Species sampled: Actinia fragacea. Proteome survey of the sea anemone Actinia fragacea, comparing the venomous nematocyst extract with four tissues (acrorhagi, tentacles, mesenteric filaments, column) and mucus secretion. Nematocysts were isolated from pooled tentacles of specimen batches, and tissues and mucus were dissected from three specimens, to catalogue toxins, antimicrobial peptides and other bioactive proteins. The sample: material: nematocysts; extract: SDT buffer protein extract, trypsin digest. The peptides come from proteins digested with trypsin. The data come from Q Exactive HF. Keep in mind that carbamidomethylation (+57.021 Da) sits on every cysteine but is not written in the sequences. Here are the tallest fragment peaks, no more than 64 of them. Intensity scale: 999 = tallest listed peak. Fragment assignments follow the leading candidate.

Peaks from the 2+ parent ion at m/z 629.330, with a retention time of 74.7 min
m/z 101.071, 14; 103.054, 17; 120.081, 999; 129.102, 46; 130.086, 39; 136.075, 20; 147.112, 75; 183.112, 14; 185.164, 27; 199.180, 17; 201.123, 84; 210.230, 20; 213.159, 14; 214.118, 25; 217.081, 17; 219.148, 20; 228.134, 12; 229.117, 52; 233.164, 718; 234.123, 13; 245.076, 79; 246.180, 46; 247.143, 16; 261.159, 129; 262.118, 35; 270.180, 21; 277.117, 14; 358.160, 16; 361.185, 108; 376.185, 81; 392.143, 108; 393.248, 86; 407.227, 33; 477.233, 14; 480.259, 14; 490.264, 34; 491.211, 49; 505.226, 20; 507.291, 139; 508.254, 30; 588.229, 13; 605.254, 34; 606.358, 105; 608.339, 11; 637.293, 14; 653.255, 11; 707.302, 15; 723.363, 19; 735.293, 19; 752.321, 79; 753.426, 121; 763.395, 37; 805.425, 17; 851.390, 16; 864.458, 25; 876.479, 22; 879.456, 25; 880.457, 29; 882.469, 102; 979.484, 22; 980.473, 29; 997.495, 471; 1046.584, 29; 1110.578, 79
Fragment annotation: 147.11 is y1 +K, 246.18 is y2 +V, 393.25 is y3 +F, 507.29 is y4 +N, 606.36 is y5 +V, 753.43 is y6 +F, 882.47 is y7 +E, 997.50 is y8 +D, 1110.58 is y9 +L, 261.16 is b2 +FL, 376.19 is b3 +D, 505.23 is b4 +E, 129.10 is y1-H2O, 130.09 is y1-NH3, 490.26 is y4-NH3, 864.46 is y7-H2O, 979.48 is y8-H2O, 980.47 is y8-NH3, 233.16 is a2, 477.23 is a4, 201.12 is int(LD-CO), 214.12 is int(VN), 217.08 is int(DE-CO), 219.15 is int(FV-CO), 229.12 is int(LD), 234.12 is int(NF-CO), 245.08 is int(DE), 247.14 is int(FV), 262.12 is int(NF), 277.12 is int(EF), 358.16 is int(LDE), 361.19 is int(FVN), 392.14 is int(DEF), 491.21 is int(DEFV), 508.25 is int(FVNF), 120.08 is immonium F
Candidates:
  FLDEFVNFVK [0.99]
Calculated mass: 1256.6441 Da
Explained intensity: 87%
Neutral mass: 1256.645 Da